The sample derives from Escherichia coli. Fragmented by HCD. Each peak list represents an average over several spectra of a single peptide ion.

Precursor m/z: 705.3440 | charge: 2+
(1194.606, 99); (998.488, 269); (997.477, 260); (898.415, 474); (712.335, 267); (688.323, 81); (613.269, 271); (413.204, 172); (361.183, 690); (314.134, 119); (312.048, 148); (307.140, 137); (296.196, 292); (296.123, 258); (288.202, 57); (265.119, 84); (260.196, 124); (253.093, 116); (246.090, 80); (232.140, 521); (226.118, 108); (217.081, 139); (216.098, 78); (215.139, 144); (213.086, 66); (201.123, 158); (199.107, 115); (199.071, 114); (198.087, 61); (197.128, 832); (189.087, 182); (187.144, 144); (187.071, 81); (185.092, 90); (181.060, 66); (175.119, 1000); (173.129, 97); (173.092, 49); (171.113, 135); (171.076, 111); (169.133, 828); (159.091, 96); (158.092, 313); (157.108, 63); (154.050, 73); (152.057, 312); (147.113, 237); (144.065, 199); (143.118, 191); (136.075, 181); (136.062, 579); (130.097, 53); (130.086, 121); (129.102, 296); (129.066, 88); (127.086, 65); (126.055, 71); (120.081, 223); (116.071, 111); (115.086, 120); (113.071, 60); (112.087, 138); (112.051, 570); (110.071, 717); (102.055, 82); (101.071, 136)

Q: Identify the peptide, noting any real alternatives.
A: DTPVVWVHDGER
Match probability: 99%

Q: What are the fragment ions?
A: 175.119 is y1, 361.183 is y3, 613.269 is y5, 712.335 is y6, 898.415 is y7, 997.477 is y8, 217.081 is b2, 314.134 is b3, 413.204 is b4, 157.108 is y1-H2O, 158.092 is y1-NH3, 199.071 is b2-H2O, 296.123 is b3-H2O, 189.087 is a2, 296.196 is int(PVV), 102.055 is imm E, 110.071 is imm H, 112.087 is imm R-NH3, 159.091 is imm W, 998.488 is y8 iso1